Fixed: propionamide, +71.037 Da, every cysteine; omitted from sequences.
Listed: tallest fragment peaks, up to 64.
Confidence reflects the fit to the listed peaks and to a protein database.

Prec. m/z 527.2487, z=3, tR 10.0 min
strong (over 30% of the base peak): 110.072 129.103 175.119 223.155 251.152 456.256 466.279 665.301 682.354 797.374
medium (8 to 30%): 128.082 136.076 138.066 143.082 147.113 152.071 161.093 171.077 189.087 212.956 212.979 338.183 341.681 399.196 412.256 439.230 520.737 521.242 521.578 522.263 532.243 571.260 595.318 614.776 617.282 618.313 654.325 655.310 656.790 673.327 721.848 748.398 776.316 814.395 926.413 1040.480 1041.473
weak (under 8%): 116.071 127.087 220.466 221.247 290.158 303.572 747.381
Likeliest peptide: HITSTNEDSEKYR
Reliability: 99%
Error: -2.0 ppm
Intensity explained: 68%
Protein: Tubulointerstitial nephritis antigen (TINAG, Q3SZI1)
Residues the ladder does not order: none
Assignments: 175.119 -> y1 | 338.183 -> y2 | 466.279 -> y3 | 595.318 -> y4 | 682.354 -> y5 | 341.681 -> y5 2+ | 797.374 -> y6 | 399.196 -> y6 2+ | 926.413 -> y7 | 1040.480 -> y8 | 520.737 -> y8 2+ | 571.260 -> y9 2+ | 614.776 -> y10 2+ | 665.301 -> y11 2+ | 721.848 -> y12 2+ | 251.152 -> b2 | 439.230 -> b4 | 654.325 -> b6 | 656.790 -> y11-NH3 2+ | 522.263 -> b5-H2O | 223.155 -> a2 | 521.242 -> prec-H2O 3+ | 521.578 -> prec-NH3 3+ | 161.093 -> int. TS-CO | 171.077 -> int. TS-H2O | 189.087 -> int. TS | 110.072 -> immonium H | 136.076 -> immonium Y

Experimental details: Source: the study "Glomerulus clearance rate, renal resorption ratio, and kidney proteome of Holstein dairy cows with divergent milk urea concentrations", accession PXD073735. The sample originates from Bos taurus. Experimental condition: strain: German Holstein; material: kidney cortex and medulla; medium: total mixed ration, 15% crude protein. Proteolysis: trypsin. The instrument used was Q Exactive HF.